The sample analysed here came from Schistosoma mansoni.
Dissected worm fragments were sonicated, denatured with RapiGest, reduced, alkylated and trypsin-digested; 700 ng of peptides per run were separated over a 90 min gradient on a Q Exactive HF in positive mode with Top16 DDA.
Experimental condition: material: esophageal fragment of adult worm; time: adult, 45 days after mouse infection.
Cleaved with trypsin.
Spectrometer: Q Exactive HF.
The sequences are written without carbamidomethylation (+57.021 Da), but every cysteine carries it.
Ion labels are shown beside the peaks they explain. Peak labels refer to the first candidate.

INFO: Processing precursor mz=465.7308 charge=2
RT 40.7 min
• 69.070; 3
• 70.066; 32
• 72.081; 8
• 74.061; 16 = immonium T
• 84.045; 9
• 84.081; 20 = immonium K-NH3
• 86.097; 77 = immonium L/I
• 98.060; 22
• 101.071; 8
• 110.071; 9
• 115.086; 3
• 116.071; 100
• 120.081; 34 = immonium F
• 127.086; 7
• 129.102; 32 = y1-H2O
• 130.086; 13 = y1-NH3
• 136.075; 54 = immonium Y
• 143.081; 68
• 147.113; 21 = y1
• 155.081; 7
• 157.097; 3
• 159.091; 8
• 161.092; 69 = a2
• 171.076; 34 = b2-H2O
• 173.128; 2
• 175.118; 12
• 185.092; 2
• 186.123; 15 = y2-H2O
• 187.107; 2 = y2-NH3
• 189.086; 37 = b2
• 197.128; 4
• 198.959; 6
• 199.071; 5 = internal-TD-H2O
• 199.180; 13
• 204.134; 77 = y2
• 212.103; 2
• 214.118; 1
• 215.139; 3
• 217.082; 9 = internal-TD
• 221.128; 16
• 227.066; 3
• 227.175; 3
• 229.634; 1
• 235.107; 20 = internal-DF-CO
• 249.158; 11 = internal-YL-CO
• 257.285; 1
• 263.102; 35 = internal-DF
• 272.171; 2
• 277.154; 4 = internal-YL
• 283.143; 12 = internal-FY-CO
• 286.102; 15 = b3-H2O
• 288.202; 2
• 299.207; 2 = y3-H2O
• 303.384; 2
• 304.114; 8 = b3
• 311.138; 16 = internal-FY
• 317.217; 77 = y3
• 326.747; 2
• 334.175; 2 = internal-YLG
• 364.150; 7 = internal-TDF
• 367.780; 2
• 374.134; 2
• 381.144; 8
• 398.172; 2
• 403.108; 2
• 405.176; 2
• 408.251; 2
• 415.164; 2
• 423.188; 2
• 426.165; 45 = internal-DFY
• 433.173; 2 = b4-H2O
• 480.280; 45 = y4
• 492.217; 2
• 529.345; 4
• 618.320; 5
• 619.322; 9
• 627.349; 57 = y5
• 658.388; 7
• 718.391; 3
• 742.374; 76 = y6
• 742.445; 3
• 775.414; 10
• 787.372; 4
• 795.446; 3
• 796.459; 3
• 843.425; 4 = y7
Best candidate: STDFYLGK
Confidence: high
Formula: C43H63N9O14 | Calculated monoisotopic mass: 929.4494 Da | Precursor error: -2.6 ppm | Share of listed intensity explained: 68% | Cleavages seen: 7 of 7 | Protein's organism: Schistosoma mansoni | Precursor neutral mass: 929.447 Da | Order not fixed by the main ion series: none